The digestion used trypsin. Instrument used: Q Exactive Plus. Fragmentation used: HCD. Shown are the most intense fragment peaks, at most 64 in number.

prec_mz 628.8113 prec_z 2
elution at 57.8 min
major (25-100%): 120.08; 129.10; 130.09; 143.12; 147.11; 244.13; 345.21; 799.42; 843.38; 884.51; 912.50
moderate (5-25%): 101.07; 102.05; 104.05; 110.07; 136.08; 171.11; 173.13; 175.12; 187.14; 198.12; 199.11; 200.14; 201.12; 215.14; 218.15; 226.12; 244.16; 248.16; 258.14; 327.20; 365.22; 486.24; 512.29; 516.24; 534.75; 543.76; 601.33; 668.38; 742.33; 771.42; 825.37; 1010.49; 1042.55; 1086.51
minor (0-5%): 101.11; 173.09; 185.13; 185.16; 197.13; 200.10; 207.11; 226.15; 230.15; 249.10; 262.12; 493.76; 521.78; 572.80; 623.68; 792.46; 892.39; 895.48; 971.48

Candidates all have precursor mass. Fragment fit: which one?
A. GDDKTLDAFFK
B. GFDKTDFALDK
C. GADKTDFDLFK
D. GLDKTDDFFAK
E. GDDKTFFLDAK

D: GLDKTDDFFAK.

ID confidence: 99%
Peaks accounted for: y1-H2O 129.10, y1 147.11, a2 143.12, y7 843.38, immonium F 120.08, y1-NH3 130.09, y2 218.15, y6 742.33, b2 171.11, y4 512.29, y9 1086.51, y9^2+ 543.76, y2-H2O 200.14, y3 365.22, y8^2+ 486.24, y2-NH3 201.12, y7-H2O 825.37, b5^2+ 258.14, y9-H2O^2+ 534.75, y8 971.48, immonium K 101.11